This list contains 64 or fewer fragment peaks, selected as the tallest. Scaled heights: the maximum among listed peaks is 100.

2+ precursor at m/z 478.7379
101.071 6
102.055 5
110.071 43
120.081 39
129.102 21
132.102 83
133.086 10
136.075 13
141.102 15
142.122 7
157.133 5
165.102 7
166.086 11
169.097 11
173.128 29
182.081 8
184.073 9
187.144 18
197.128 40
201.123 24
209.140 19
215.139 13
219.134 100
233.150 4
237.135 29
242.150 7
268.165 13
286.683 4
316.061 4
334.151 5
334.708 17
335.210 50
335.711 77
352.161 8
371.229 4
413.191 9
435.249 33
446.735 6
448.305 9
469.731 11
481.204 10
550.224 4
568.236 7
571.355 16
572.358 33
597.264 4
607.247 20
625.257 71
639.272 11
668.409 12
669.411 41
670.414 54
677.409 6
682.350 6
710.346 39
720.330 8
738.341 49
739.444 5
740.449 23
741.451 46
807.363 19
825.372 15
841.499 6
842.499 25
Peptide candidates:
#1 HVDESGLSL (secure)
Modified residues: none | Monoisotopic mass: 955.4611 Da | Share of listed intensity explained: 43% | Bonds covered: 7 of 8 | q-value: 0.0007 | Source protein: HAUS augmin-like complex subunit 4 (HAUS4, Q9H6D7) | Location: 50-58 | Taxon: Homo sapiens | Observed mass: 955.461 Da | Residues whose order the peaks leave open: H1-V2
Fragment annotation:
- 132.102: y1
- 219.134: y2
- 237.135: b2
- 352.161: b3
- 481.204: b4
- 568.236: b5
- 625.257: b6
- 738.341: b7
- 825.372: b8
- 413.191: b8 2+
- 201.123: y2-H2O
- 371.229: y4-H2O
- 334.151: b3-H2O
- 550.224: b5-H2O
- 607.247: b6-H2O
- 807.363: b8-H2O
- 209.140: a2
- 597.264: a6
- 710.346: a7
- 469.731: precursor-H2O 2+
- 102.055: immonium E
- 110.071: immonium H

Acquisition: Species of origin: Homo sapiens. W6/32 immunoprecipitation of MHC class I from CHAPS lysates, TFA elution, split onto C18 Sep-Pak with 5/20/35/50% ACN or sequential elution, C18 desalting; nanoLC (EASY-nLC 1200, C18-AQ, 44 min) on Orbitrap Exploris 480 / Q Exactive, DDA. Recorded for this sample: strain: LP-1; material: cell line MHC class I immunopeptides; extract: 50% acetonitrile C18 elution. The peptides were analyzed without enzymatic digestion. Fragmentation mode: HCD.